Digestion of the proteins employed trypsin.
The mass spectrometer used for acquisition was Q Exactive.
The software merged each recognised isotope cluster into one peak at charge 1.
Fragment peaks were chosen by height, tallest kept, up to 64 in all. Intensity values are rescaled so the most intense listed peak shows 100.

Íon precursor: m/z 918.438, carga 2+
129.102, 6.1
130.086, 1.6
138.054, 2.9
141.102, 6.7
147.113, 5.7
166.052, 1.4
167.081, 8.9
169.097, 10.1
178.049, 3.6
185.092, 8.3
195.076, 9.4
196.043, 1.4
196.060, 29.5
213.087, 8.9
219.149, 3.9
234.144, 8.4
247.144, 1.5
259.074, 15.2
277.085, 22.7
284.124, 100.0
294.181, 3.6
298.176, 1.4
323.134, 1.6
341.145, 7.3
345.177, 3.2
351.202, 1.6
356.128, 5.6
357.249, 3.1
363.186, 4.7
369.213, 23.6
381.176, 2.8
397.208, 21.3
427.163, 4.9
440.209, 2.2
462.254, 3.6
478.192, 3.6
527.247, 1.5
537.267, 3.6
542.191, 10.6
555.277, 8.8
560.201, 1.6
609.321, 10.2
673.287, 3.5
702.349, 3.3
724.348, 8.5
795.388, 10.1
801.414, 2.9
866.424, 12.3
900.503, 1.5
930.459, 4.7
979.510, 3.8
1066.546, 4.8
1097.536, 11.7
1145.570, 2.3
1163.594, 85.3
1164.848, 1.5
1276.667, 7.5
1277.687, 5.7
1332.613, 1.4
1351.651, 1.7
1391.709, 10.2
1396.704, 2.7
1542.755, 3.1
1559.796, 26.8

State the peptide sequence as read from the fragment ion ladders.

The neutral mass of the precursor (m/z 918.438, 2+) is 1834.861 Da.

The y ladder begins at 19.018 (water plus a proton) and is read from the C-terminus:
y1 147.113: +128.095 = K
y2 234.144: +87.031 = S
y3 363.186: +129.042 = E
y4 462.254: +99.068 = V
y5 609.321: +147.067 = F
y6 724.348: +115.027 = D
y7 795.388: +71.040 = A
y8 866.424: +71.036 = A
y9 979.510: +113.086 = L/I
y10 1066.546: +87.036 = S
y11 1163.594: +97.048 = P
y12 1276.667: +113.073 = L/I
y13 1391.709: +115.042 = D
y15 1559.796: +168.087 = a gap that could be A + P
Interval from the last y ion to the full peptide (MH+): 276.07 = a gap that could be E + M(+15.99)

Start at 1.007 (a proton) and follow the b series from the N-terminus:
b2 277.085: +276.078 = a gap that could be E + M(+15.99)
b? 560.201: +283.116 = a gap that could be P + W
b? 673.287: +113.086 = L/I

Together the steps give [276.078][168.087]DLPSLAADFVESK, with each open stretch written as its mass. L stands for leucine or isoleucine, which have the same mass.

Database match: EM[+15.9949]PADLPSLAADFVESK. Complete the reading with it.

276.078 Da is EM[+15.9949], whose residues add up to 276.078.
168.087 Da is PA, whose residues add up to 168.090.
Its calculated mass is 1834.866 Da, and the precursor gives 1834.861.

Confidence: 99%
Fragment matches:
129.102 → y1-H2O
130.086 → y1-NH3
141.102 → internal PA-CO
147.113 → y1
167.081 → internal PS-H2O
169.097 → internal PA
185.092 → internal PS
213.087 → b2-CH4SO
219.149 → internal FV-CO
234.144 → y2
247.144 → internal FV
259.074 → b2-H2O
277.085 → b2
284.124 → internal PAD
298.176 → internal LPS
345.177 → y3-H2O
356.128 → b3-H2O
363.186 → y3
369.213 → internal PSLA
381.176 → b4-CH4SO
397.208 → internal PADL
427.163 → b4-H2O
462.254 → y4
542.191 → b5-H2O
555.277 → internal PSLAAD
560.201 → b5
609.321 → y5
673.287 → b6
724.348 → y6
795.388 → y7
866.424 → y8
979.510 → y9
1066.546 → y10
1145.570 → y11-H2O
1163.594 → y11
1276.667 → y12
1391.709 → y13
1542.755 → y15-NH3
1559.796 → y15